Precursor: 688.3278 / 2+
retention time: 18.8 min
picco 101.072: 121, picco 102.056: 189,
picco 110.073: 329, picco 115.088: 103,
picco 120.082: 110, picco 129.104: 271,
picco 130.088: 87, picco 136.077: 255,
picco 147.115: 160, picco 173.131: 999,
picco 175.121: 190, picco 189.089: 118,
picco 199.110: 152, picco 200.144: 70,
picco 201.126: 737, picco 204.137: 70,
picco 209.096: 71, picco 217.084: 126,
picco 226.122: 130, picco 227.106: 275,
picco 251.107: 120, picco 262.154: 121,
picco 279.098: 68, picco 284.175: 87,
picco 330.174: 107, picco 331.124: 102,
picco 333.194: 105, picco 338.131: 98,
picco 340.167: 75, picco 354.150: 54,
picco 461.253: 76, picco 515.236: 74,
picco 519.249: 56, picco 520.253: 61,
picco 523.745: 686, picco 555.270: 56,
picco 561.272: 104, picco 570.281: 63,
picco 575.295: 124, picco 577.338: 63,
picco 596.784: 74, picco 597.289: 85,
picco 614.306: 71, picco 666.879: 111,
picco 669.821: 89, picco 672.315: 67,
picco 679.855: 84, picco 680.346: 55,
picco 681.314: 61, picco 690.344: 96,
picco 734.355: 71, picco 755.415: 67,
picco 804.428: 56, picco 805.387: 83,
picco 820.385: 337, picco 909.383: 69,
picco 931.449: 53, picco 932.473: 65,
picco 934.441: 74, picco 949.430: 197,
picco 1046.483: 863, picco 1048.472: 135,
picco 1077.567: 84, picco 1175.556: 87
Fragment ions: 173.131 [a2], 1046.483 [y9], 201.126 [b2], 523.745 [y9²⁺], 820.385 [y7], 227.106 [int. EP], 949.430 [y8], 175.121 [y1], 102.056 [Imm-E], 199.110 [int. EP-CO], 575.295 [y5], 101.072 [Imm-Q], 262.154 [y2], 330.174 [b3], 333.194 [y3], 461.253 [y4], 515.236 [y9-NH3²⁺], 209.096 [int. EP-H2O], 672.315 [y6-NH3]
Candidates:
  SLEPEMNNQASR	0.99
Theoretical neutral mass: 1374.6198 Da | Mass error: +15.5 ppm | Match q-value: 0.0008 | Protein match: Spectrin beta chain, non-erythrocytic 1 (SPTBN1, Q01082) | Species: Homo sapiens | Precursor neutral mass: 1374.641 Da | Order not shown by the fragments: S1-L2, M6-N7

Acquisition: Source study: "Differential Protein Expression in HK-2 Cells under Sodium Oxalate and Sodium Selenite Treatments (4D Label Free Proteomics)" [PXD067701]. The biological material was derived from Homo sapiens. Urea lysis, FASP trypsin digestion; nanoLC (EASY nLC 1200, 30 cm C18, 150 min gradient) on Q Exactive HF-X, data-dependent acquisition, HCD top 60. The peptides come from proteins digested with trypsin. Method used for fragmentation: HCD.